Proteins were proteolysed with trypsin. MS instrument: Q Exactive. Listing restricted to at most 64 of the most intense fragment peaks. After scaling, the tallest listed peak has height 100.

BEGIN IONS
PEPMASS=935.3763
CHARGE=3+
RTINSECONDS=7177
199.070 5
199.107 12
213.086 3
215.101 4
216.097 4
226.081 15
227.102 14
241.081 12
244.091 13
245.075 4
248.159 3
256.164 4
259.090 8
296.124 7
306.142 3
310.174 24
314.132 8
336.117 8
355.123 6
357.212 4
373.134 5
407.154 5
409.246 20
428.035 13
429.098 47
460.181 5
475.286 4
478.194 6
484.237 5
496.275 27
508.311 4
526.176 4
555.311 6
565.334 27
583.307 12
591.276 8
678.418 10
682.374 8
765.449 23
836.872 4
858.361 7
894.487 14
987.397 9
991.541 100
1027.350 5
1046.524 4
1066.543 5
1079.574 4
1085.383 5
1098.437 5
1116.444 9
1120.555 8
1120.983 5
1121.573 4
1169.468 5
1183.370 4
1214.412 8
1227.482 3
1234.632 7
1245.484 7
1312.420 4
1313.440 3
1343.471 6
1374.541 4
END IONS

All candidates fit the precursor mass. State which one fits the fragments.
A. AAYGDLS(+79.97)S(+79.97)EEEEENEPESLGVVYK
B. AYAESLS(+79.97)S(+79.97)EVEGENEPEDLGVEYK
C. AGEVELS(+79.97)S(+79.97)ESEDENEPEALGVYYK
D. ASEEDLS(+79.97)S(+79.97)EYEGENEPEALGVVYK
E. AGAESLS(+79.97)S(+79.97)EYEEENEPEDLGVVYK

A, namely AAYGDLS(+79.97)S(+79.97)EEEEENEPESLGVVYK.

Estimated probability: 99%
Ion assignments: 199.107 (int(EP-CO)) | 216.097 (int(EN-CO)) | 226.081 (int(EN-H2O)) | 227.102 (int(EP)) | 241.081 (int(EE-H2O)) | 244.091 (int(EN)) | 256.164 (int(GVV)) | 259.090 (int(EE)) | 296.124 (int(PES-H2O)) | 306.142 (b3) | 310.174 (y2) | 314.132 (int(PES)) | 336.117 (int(YGD)) | 355.123 (int(EEN-H2O)) | 357.212 (int(SLGV)) | 373.134 (int(EEN)) | 407.154 (int(AYGD)) | 409.246 (y3) | 460.181 (b5-H2O) | 478.194 (b5) | 484.237 (int(PESLG)) | 496.275 (y9++) | 508.311 (y4) | 565.334 (y5) | 583.307 (int(PESLGV)) | 591.276 (b6) | 678.418 (y6) | 765.449 (y7) | 894.487 (y8) | 991.541 (y9) | 1085.383 (b10-H3PO4) | 1183.370 (b10) | 1214.412 (b11-H3PO4) | 1234.632 (y11) | 1312.420 (b11) | 1343.471 (b12-H3PO4)